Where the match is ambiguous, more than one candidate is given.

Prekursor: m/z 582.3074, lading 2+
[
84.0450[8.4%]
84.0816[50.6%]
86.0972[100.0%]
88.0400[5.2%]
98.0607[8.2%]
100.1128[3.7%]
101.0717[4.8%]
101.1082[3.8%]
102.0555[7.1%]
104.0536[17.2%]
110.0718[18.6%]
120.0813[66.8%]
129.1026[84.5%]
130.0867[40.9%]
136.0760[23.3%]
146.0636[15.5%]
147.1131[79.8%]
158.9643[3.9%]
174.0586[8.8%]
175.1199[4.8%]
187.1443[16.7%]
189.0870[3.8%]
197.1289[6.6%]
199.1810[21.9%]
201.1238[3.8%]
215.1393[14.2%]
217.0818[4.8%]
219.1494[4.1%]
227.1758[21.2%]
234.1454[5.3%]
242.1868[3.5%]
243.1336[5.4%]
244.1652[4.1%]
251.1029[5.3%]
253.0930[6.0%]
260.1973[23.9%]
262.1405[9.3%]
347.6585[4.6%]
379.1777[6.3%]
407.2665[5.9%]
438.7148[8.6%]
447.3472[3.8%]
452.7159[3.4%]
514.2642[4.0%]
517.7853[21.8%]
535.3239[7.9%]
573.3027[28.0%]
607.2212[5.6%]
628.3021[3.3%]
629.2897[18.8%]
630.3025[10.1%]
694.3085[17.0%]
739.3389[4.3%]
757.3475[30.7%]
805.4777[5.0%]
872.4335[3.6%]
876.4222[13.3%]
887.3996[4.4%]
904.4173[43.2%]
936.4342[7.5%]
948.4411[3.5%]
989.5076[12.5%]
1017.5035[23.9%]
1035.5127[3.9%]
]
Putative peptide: ELRDDQFLK - 99%
Modified residues: none | Calculated mass: 1162.5982 Da | Backbone bonds with an ion: 7 of 8 | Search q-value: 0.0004 | Protein match: Transcription elongation factor SPT6 (SUPT6H, Q7KZ85) | Protein positions: 647-655 | Taxon: Homo sapiens
Peaks accounted for:
  84.0450 Imm-E-H2O
  84.0816 Imm-K-NH3
  86.0972 Imm-L/I
  88.0400 Imm-D
  101.0717 Imm-Q
  101.1082 Imm-K
  102.0555 a1
  120.0813 Imm-F
  129.1026 y1-H2O
  130.0867 y1-NH3
  147.1131 y1
  215.1393 a2
  242.1868 y2-H2O
  243.1336 b2
  260.1973 y2
  379.1777 b6²⁺
  407.2665 y3
  452.7159 b7²⁺
  514.2642 b4
  517.7853 y8²⁺
  535.3239 y4
  573.3027 p-H2O²⁺
  629.2897 b5
  739.3389 b6-H2O
  757.3475 b6
  876.4222 a7
  887.3996 b7-NH3
  904.4173 b7
  989.5076 a8
  1017.5035 b8

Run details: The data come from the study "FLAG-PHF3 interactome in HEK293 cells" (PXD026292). Species sampled: Homo sapiens. Experimental condition: strain: HEK293T; material: cells (anti-FLAG immunoprecipitate); time: 48 h after transfection. Proteins were subjected to digestion with trypsin. The instrument was Q Exactive, and the fragmentation method was HCD.